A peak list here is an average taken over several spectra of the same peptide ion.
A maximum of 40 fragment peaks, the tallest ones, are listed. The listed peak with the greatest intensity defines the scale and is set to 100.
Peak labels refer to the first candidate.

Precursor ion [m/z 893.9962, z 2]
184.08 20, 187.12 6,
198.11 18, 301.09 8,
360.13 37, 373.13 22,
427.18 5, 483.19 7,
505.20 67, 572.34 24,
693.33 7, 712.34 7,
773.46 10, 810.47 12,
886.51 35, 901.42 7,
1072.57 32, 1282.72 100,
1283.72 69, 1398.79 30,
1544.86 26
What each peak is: y4 at 360.13; y6 +VL at 572.34; y9 +NSL at 886.51; y10 +W at 1072.57; y12 +PL at 1282.72; y14 +FD at 1544.86; b4 at 505.20; b7 +PLW at 901.42; b3-NH3 at 373.13; y12 M+1 at 1283.72
Likeliest peptide: NKFDPLWNSLVLGGVK
Confidence: 90%
Modifications: none
Calculated monoisotopic mass: 1785.9778 Da
Matched intensity: 76%
Backbone bonds with an ion: 6 of 15

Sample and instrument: The sample was sourced from Zea mays. The data were collected using HCD fragmentation. Fragments were measured at unit resolution, so match them within 0.5 m/z.